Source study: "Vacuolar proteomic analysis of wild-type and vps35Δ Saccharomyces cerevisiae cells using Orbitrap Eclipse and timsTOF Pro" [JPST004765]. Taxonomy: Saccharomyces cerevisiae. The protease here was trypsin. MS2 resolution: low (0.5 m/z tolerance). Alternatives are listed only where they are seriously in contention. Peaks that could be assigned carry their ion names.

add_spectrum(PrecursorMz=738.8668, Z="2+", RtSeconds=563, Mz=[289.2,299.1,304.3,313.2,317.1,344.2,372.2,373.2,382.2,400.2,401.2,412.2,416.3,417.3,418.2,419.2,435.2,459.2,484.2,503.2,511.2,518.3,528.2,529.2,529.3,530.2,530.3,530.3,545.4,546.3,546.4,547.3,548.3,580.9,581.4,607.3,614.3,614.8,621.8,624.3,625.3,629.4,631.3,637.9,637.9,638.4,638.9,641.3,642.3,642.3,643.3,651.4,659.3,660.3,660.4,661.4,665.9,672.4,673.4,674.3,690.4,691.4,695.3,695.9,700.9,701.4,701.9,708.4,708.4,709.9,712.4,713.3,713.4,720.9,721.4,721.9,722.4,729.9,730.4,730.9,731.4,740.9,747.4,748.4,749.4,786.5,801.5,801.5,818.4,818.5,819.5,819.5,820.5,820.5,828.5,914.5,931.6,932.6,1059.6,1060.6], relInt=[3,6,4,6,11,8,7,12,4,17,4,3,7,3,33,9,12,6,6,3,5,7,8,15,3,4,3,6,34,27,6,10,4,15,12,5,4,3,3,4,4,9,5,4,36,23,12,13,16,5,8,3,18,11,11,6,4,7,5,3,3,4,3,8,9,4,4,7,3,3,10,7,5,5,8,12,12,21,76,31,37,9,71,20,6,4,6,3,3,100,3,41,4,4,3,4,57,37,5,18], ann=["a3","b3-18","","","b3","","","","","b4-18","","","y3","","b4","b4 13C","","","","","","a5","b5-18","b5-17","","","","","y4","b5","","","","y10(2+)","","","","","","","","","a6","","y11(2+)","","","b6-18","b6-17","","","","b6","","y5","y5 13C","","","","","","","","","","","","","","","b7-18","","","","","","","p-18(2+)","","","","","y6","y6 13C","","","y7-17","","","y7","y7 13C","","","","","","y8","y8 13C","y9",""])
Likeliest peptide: SDNTQLASDELRK
Chance of being right: 0.99
PTMs: none
Matched intensity: 52%
Bonds covered: 9 of 12
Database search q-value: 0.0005
Protein match: Syntaxin PEP12 (PEP12, P32854)
Organism: Saccharomyces cerevisiae
Observed mass: 1475.719 Da
Peptide ends: one end was not made by the enzyme
Stretches of unproven order: S1-D2, L11-K13